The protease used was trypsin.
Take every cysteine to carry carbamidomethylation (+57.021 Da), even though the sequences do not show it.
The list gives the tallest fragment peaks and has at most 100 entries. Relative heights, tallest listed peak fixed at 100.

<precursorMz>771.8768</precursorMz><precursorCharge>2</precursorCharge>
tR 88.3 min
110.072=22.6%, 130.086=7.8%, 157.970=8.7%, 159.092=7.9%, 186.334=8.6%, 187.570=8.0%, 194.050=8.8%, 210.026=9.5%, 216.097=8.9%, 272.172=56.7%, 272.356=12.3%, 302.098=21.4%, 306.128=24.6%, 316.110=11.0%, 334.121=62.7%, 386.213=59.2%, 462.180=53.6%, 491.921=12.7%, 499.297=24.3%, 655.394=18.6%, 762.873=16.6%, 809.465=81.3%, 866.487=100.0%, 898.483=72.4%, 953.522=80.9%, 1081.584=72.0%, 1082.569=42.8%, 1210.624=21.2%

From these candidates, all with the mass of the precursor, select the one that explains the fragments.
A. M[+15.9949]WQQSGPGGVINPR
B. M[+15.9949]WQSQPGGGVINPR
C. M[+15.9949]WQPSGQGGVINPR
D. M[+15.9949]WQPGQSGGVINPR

A
The counts of b and y ions that match are 10 for A, 8 for B, 7 for C and 7 for D.

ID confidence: 99%
Explained peaks:
272.172 y_2
386.213 y_3
499.297 y_4
655.394 y_6
809.465 y_8
866.487 y_9
953.522 y_10
1081.584 y_11
334.121 b_2
462.180 b_3
316.110 b_2-H2O
306.128 a_2
762.873 prec-H2O++
216.097 int(QS)
159.092 imm W